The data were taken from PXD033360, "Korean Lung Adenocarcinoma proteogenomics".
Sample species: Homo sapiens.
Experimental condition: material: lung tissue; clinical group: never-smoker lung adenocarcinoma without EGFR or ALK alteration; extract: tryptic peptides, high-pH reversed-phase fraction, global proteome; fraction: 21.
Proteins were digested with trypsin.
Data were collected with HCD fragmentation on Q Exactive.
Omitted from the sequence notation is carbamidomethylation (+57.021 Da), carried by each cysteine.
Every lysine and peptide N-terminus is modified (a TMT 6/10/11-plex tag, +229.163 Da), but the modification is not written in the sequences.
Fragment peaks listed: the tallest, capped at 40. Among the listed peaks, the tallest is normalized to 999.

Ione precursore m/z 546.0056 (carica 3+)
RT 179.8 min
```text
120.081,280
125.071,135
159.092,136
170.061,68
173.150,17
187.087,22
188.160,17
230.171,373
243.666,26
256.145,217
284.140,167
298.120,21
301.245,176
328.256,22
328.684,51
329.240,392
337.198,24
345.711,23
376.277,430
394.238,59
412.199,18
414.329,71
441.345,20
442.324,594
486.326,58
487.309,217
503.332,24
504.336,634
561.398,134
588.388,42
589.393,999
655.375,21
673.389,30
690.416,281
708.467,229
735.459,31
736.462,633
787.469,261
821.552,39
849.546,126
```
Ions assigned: 376.277 = y1 +K; 504.336 = y2 +Q; 690.416 = y3 +W; 345.711 = y3(2+); 787.469 = y4 +P; 394.238 = y4(2+); 329.240 = b1 +V; 442.324 = b2 +I; 589.393 = b3 +F; 736.462 = b4 +F; 849.546 = b5 +L; 486.326 = y2-18; 487.309 = y2-17; 673.389 = y3-17; 337.198 = y3-17(2+); 301.245 = a1; 414.329 = a2; 561.398 = a3; 708.467 = a4; 821.552 = a5; 256.145 = internal PW-28; 284.140 = internal PW; 412.199 = internal PWQ; 120.081 = immonium F; 159.092 = immonium W; 230.171 = intact tag
Assignment: VIFFLPWQK, very strong
Monoisotopic mass: 1634.9954 Da; Bonds covered: 8 of 8; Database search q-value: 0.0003; Stretches of unproven order: none